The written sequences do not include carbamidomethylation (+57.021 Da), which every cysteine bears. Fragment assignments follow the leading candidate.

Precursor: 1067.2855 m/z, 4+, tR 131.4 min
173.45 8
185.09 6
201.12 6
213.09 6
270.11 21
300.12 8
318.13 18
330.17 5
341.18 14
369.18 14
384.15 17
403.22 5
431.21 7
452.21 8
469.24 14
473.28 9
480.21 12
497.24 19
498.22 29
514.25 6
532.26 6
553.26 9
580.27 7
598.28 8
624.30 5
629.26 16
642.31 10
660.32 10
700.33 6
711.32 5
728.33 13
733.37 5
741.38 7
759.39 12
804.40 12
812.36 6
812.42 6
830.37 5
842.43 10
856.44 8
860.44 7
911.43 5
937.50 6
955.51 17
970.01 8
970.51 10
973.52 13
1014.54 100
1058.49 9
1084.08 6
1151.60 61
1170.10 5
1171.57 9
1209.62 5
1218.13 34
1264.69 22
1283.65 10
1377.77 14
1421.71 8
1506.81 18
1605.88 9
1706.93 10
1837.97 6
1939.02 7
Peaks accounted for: 185.09 b2-H2O, 201.12 VT internal, 213.09 PD internal, 270.11 PDG internal, 300.12 b3-H2O, 318.13 b3, 330.17 TDI internal, 369.18 PDGV internal, 384.15 PGDN internal, 403.22 a4, 431.21 b4, 473.28 y4, 497.24 PGDNI internal, 498.22 PDGVE internal, 514.25 b5-H2O, 532.26 b5, 598.28 PGDNIT internal, 629.26 PDGVEM internal, 642.31 b7-H2O, 660.32 b7, 733.37 y6, 741.38 b8-H2O, 759.39 b8, 804.40 y7, 812.42 y22+++, 842.43 b9-H2O, 860.44 b9, 955.51 b10-H2O, 970.01 y17++, 970.51 y17++ 13C, 973.52 b10, 1014.54 y9, 1151.60 y10, 1209.62 y22-NH3++, 1218.13 y22++, 1264.69 y11, 1283.65 y23++, 1377.77 y12, 1506.81 y13, 1605.88 y14, 1706.93 y15, 1837.97 y16, 1939.02 y17
Proposed sequence: TTDITGAVTLPDGVEMVMPGDNITMTVELIHPIAMEQGLR, firm, 99%
Mods: none; Elemental formula: C183H305N47O61S4; Theoretical neutral mass: 4265.1092 Da; Precursor mass error: +0.9 ppm; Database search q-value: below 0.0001; Species: Fusobacterium nucleatum; Order not shown by the fragments: T1-D3, G6-A7, P11-V17, P19-I23, P32-I33, M35-E36, Q37-R40

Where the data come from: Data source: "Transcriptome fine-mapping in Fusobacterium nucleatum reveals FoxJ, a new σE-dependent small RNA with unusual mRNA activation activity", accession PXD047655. The sample was taken from Fusobacterium nucleatum subsp. nucleatum ATCC 23726. Conditions of this sample: strain: ATCC 23726; material: cells; genome: NZ_CP028109.1. Peptides were generated by digestion with trypsin. Instrument: Orbitrap Fusion (fragmentation by HCD).